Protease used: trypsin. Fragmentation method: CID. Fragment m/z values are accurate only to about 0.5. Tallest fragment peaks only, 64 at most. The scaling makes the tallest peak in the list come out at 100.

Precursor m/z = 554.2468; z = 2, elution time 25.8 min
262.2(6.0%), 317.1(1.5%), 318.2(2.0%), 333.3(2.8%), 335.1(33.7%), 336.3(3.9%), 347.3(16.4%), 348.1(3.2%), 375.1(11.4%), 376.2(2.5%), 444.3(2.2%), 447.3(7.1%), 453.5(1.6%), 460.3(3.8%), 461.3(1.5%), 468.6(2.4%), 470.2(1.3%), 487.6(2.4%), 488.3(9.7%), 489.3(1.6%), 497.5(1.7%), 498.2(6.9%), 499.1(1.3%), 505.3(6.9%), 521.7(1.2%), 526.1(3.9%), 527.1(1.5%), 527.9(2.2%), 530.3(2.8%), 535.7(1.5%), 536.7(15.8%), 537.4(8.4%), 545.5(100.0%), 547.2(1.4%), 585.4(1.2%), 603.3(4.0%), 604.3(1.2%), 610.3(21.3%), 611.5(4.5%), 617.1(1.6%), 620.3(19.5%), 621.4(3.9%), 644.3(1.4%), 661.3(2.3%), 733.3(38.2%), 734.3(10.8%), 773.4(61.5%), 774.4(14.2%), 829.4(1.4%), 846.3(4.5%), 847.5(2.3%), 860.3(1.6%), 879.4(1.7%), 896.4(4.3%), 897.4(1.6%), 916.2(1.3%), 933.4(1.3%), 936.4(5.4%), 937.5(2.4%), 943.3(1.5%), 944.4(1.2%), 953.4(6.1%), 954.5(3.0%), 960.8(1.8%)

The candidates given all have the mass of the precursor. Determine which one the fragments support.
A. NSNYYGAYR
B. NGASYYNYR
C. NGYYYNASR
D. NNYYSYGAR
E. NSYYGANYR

Candidate C. Match counts for b and y ions: 3 for A, 4 for B, 13 for C, 3 for D and 6 for E.

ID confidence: confident, 99%
Matched peaks:
* 262.2 = y2
* 318.2 = b3-NH3
* 335.1 = b3
* 447.3 = y4
* 488.3 = y8-H2O²⁺
* 498.2 = b4
* 499.1 = b4 13C
* 545.5 = p-H2O²⁺
* 610.3 = y5
* 611.5 = y5 13C
* 661.3 = b5
* 773.4 = y6
* 774.4 = y6 13C
* 846.3 = b7
* 847.5 = b7 13C
* 936.4 = y7
* 937.5 = y7 13C